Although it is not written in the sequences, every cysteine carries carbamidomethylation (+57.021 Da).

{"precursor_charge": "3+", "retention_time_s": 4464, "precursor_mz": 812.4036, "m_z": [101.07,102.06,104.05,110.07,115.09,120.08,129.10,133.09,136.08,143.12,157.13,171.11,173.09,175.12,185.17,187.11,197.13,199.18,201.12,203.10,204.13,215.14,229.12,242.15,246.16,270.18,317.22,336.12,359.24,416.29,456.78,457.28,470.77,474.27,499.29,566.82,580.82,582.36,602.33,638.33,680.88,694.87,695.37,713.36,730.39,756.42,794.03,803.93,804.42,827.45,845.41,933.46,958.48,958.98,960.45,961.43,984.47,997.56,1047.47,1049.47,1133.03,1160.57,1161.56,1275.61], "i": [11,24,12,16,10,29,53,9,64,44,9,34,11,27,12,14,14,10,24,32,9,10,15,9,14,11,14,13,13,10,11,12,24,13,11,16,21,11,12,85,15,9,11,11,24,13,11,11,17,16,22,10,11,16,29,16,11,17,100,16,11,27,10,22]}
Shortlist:
* KVDRWAALGYDISDDQQDIAR - 0.99
Elemental formula: C105H163N31O36
Calculated mass: 2434.1877 Da
Bonds covered: 16 of 20
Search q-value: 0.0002
Neutral mass: 2434.189 Da
Assignments: {"101.07": "imm Q", "136.08": "imm Y", "143.12": "LG-CO internal", "171.11": "LG internal", "175.12": "y1", "201.12": "IS internal", "229.12": "y4-NH3++", "242.15": "ALG internal", "246.16": "y2", "336.12": "GYD internal", "359.24": "y3", "470.77": "b8++", "474.27": "y4", "499.29": "b4", "580.82": "b10++", "602.33": "y5", "638.33": "b11++", "694.87": "b12++", "695.37": "b12++ isotope", "713.36": "y6-NH3", "730.39": "y6", "756.42": "b6", "827.45": "b7", "845.41": "y7", "960.45": "y8", "997.56": "b9", "1047.47": "y9", "1160.57": "y10"}

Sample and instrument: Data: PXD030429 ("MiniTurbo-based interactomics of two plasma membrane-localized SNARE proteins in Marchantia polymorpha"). The sample was sourced from Marchantia polymorpha. The study sets up miniTurbo-based proximity biotin labelling in the liverwort Marchantia polymorpha, using the plasma membrane SNARE proteins MpSYP12A and MpSYP13B as baits. Streptavidin pulldowns are compared with a Myc co-immunoprecipitation approach to identify candidate interactors of each SNARE. Enzyme used for proteolysis: trypsin. Note that the data were acquired on Q Exactive with HCD fragmentation.